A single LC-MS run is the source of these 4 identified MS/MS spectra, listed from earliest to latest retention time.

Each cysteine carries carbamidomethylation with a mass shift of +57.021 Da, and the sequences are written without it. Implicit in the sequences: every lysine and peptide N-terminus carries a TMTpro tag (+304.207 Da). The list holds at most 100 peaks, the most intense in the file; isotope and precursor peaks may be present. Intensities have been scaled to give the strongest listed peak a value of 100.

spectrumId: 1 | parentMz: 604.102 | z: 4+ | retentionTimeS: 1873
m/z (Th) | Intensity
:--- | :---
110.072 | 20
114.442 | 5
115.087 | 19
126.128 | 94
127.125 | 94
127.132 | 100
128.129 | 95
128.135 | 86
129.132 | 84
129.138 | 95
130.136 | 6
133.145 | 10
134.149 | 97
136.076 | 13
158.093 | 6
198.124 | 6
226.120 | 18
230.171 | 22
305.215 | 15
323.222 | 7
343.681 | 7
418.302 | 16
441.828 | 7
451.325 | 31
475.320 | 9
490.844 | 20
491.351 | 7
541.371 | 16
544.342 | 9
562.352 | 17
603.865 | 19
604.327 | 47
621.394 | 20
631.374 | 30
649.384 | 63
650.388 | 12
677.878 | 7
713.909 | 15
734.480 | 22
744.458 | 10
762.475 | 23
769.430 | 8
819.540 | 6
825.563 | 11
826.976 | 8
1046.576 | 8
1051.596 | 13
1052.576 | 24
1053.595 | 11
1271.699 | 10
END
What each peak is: 451.325 y1, 490.844 y3 2+, 541.371 y4 2+, 713.909 y7 2+, 418.302 b1, 475.320 b2, 562.352 b3, 649.384 b4, 762.475 b5, 769.430 y8-NH3 2+, 544.342 b3-H2O, 631.374 b4-H2O, 744.458 b5-H2O, 621.394 a4, 734.480 a5, 198.124 int. PQ-CO, 226.120 int. PQ, 305.215 cleaved tag, 126.128 reporter ion, 127.125 reporter ion, 127.132 reporter ion, 128.129 reporter ion, 128.135 reporter ion, 129.132 reporter ion, 129.138 reporter ion, 130.136 reporter ion, 133.145 reporter ion, 134.149 reporter ion, 650.388 b4 isotope
Interpretation: LGSSLPQDDDTPKK
Probability correct: 0.99
Order taken from the database: P6-Q7, P12-K13

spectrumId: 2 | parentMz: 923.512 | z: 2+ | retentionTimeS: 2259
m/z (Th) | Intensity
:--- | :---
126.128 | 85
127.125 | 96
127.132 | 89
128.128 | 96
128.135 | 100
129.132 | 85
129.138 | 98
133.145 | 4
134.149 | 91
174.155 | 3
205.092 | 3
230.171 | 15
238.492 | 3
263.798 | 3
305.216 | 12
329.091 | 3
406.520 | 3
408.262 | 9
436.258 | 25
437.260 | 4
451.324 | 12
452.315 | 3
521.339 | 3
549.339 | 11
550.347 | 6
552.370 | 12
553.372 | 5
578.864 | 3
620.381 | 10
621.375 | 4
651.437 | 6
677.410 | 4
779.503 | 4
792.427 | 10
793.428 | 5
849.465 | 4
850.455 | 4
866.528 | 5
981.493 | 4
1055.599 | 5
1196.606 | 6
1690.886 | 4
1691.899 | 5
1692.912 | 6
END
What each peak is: 451.324 y1, 552.370 y2, 651.437 y3, 779.503 y4, 866.528 y5, 436.258 b1, 549.339 b2, 620.381 b3, 677.410 b4, 792.427 b5, 849.465 b6, 408.262 a1, 521.339 a2, 305.216 cleaved tag, 126.128 reporter ion, 127.125 reporter ion, 127.132 reporter ion, 128.128 reporter ion, 128.135 reporter ion, 129.132 reporter ion, 129.138 reporter ion, 133.145 reporter ion, 134.149 reporter ion, 437.260 b1 isotope, 550.347 b2 isotope, 553.372 y2 isotope, 793.428 b5 isotope
Interpretation: MLAGDGMSQVTK
Probability correct: 0.99
Order taken from the database: none

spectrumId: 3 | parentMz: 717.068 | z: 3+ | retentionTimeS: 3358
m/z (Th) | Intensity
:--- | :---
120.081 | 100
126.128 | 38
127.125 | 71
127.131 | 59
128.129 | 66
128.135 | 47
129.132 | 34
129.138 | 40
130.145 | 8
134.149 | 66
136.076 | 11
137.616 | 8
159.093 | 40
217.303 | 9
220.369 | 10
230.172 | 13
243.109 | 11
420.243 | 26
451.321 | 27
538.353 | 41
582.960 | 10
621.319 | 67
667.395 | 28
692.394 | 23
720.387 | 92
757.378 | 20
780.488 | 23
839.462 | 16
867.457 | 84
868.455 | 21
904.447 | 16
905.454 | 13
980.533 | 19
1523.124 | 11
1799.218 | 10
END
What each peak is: 451.321 y1, 538.353 y2, 667.395 y3, 780.488 y4, 420.243 b1, 621.319 b3, 720.387 b4, 867.457 b5, 980.533 b6, 692.394 a4, 839.462 a5, 243.109 int. QN, 120.081 imm(F), 126.128 reporter ion, 127.125 reporter ion, 127.131 reporter ion, 128.129 reporter ion, 128.135 reporter ion, 129.132 reporter ion, 129.138 reporter ion, 130.145 reporter ion, 134.149 reporter ion, 868.455 b5 isotope
Interpretation: DSNVFIQNFLESK
Probability correct: 0.99
Order taken from the database: S2-N3, Q7-F9

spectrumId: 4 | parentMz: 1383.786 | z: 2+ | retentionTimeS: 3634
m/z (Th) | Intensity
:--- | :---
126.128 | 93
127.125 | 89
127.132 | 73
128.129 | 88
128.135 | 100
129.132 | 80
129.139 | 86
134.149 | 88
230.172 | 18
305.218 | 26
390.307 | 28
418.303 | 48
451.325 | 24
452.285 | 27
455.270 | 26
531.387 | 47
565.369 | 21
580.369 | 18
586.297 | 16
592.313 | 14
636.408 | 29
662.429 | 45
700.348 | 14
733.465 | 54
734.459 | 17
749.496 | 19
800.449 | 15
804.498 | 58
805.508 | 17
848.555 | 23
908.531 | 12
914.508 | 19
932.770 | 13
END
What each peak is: 451.325 y1, 580.369 y2, 418.303 b1, 531.387 b2, 662.429 b3, 733.465 b4, 804.498 b5, 390.307 a1, 455.270 int. IPPF, 305.218 cleaved tag, 126.128 reporter ion, 127.125 reporter ion, 127.132 reporter ion, 128.129 reporter ion, 128.135 reporter ion, 129.132 reporter ion, 129.139 reporter ion, 134.149 reporter ion, 805.508 b5 isotope
Interpretation: ILMAAPGMAIPPFIMNTLEK
Probability correct: 0.90
Order taken from the database: P6-L18

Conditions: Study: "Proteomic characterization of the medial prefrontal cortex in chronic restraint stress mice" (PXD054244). Sample organism: Mus musculus. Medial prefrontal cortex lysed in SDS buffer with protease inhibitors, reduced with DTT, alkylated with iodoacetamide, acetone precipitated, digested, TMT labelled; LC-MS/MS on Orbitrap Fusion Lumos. Recorded for this sample: material: medial prefrontal cortex. Digestion: trypsin. Instrument used: Orbitrap Fusion Lumos.